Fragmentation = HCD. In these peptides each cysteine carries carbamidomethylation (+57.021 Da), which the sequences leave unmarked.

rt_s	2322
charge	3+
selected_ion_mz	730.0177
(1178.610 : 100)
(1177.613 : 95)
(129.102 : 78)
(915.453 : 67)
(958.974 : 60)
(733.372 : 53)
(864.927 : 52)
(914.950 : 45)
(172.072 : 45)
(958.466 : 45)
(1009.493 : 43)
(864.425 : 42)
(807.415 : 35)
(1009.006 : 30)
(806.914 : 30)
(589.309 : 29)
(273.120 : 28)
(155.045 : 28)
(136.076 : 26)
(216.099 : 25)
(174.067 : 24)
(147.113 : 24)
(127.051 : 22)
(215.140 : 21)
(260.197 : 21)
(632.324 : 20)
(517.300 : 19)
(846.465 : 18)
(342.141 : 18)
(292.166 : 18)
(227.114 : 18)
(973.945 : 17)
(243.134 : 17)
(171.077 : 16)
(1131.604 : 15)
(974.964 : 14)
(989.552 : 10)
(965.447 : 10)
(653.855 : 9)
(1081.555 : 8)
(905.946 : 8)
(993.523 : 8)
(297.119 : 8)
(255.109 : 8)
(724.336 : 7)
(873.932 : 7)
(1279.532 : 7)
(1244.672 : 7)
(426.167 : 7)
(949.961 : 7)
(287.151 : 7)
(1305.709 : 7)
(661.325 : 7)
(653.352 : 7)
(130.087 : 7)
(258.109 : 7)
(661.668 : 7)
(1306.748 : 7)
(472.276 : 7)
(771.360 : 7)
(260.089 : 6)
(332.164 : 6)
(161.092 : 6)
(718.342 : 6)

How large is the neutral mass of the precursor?
That works out to 2187.031 Da: (m/z − 1.00728) × 3.

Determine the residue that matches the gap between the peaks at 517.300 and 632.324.
The distance between the peaks is 115.024, which fits the residue mass of aspartate (D), 115.027.

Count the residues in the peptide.
Length: 20 residues.

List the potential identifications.
  GNTSTDGSYKPSFLTDQELK | confident, 99%

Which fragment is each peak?
129.102 -> y_1-H2O, 130.087 -> y_1-NH3, 136.076 -> immonium Y, 147.113 -> y_1, 155.045 -> b_2-NH3, 172.072 -> b_2, 215.140 -> int(LT), 216.099 -> int(NT), 243.134 -> int(EL), 255.109 -> b_3-H2O, 258.109 -> int(QE), 260.089 -> int(DGS), 260.197 -> y_2, 273.120 -> b_3, 292.166 -> int(YK), 332.164 -> int(PSF), 342.141 -> b_4-H2O, 517.300 -> y_4, 589.309 -> y_10²⁺, 632.324 -> y_5, 653.352 -> y_11²⁺, 653.855 -> y_11²⁺ M+1, 724.336 -> parent-NH3³⁺, 733.372 -> y_6, 806.914 -> y_14²⁺, 807.415 -> y_14²⁺ M+1, 846.465 -> y_7, 864.425 -> y_15²⁺, 864.927 -> y_15²⁺ M+1, 905.946 -> y_16-H2O²⁺, 914.950 -> y_16²⁺, 915.453 -> y_16²⁺ M+1, 949.961 -> y_17-NH3²⁺, 958.466 -> y_17²⁺, 958.974 -> y_17²⁺ M+1, 993.523 -> y_8, 1009.006 -> y_18²⁺, 1177.613 -> y_10, 1178.610 -> y_10 M+1, 1305.709 -> y_11

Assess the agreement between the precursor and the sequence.
The mass error is -0.9 ppm, as the calculated m/z is 730.0183.